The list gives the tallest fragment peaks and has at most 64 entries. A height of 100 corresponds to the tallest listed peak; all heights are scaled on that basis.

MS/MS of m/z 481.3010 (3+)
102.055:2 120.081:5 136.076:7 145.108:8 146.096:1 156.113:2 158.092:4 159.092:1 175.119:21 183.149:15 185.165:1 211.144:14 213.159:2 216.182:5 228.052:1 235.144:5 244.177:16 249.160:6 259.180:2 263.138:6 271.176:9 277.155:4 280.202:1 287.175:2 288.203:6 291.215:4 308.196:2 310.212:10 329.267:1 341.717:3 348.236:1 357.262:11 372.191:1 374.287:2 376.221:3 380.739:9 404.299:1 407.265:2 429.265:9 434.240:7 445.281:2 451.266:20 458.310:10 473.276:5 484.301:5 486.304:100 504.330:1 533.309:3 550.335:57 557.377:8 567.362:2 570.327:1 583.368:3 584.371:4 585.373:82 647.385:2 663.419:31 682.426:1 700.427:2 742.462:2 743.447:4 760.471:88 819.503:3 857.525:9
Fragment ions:
m/z 175.119: y1
m/z 288.203: y2
m/z 451.266: y3
m/z 550.335: y4
m/z 663.419: y5
m/z 760.471: y6
m/z 380.739: y6(2+)
m/z 857.525: y7
m/z 429.265: y7(2+)
m/z 244.177: b1
m/z 357.262: b2
m/z 486.304: b3
m/z 585.373: b4
m/z 682.426: b5
m/z 158.092: y1-NH3
m/z 271.176: y2-NH3
m/z 434.240: y3-NH3
m/z 533.309: y4-NH3
m/z 743.447: y6-NH3
m/z 567.362: b4-H2O
m/z 216.182: a1
m/z 329.267: a2
m/z 458.310: a3
m/z 557.377: a4
m/z 183.149: internal PI-CO
m/z 185.165: internal IV-CO
m/z 211.144: internal PI
m/z 213.159: internal IV
m/z 235.144: internal VY-CO
m/z 249.160: internal YL-CO
m/z 263.138: internal VY
m/z 277.155: internal YL
m/z 308.196: internal PPI
m/z 310.212: internal PIV
m/z 376.221: internal IVY
m/z 407.265: internal VPPI
m/z 473.276: internal PIVY
m/z 570.327: internal PPIVY
m/z 102.055: immonium E
m/z 136.076: immonium Y
m/z 145.108: cleaved tag
Proposed peptides:
1. [iTRAQ4plex]-VLEVPPIVYLR: 0.99
Monoisotopic mass: 1440.8826 Da
Precursor error: -1.0 ppm
Backbone bonds with an ion: 10 of 10
Species: Mus musculus
Residues the ladder does not order: none

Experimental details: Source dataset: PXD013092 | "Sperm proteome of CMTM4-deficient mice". The material is from Mus musculus. Experimental condition: material: sperm; itraq mix: Cmtm4 knockout and wild type. The protease here was trypsin. The spectra were recorded on Q Exactive.